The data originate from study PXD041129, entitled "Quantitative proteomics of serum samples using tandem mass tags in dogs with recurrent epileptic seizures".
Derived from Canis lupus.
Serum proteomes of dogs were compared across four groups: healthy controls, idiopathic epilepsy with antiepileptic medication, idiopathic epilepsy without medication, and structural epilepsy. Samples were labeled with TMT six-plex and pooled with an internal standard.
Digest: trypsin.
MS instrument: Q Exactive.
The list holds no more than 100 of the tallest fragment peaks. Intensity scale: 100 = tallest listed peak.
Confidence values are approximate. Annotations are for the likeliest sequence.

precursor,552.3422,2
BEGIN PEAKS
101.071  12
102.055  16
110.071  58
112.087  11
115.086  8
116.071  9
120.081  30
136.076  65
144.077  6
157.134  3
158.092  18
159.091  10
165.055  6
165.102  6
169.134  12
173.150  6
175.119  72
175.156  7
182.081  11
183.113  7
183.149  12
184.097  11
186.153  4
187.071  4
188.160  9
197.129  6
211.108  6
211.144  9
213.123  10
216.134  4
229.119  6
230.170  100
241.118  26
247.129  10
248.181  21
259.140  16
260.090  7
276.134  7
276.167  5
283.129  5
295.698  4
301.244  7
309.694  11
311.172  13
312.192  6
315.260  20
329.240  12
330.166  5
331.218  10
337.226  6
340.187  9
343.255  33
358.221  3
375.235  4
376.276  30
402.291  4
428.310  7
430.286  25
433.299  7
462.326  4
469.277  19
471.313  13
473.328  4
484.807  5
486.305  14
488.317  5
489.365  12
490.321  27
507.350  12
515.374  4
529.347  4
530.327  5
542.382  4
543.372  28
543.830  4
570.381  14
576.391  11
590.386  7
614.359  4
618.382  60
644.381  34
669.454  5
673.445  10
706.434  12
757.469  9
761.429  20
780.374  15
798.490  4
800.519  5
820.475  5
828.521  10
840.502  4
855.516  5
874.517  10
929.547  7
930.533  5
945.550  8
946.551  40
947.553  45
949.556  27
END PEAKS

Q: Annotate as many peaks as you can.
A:
101.071  imm. Q
112.087  imm. R-NH3
120.081  imm. F
158.092  y1-NH3
175.119  y1
230.170  tag ion
259.140  y2-NH3
276.167  y2
312.192  internal PLT
315.260  a1
343.255  b1
462.326  a2
469.277  y4-NH3
486.305  y4
490.321  b2
543.830  precursor-NH3++
590.386  a3
614.359  y5
618.382  b3
761.429  y6
800.519  a5
828.521  b5

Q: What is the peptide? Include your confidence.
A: (+229.16)-LFQPLTR (strong)

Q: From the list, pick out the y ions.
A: y1, y2, y4, y5 and y6.

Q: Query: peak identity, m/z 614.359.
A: m/z 614.359 corresponds to y5, i.e. the last 5 residues (QPLTR), charge 1+.

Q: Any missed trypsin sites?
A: No missed cleavages.

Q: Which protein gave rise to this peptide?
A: Carboxypeptidase N subunit 2 (CPN2, A0A8I3S7V8), residues 164 to 170 (not unique: other genes encoding it, 2).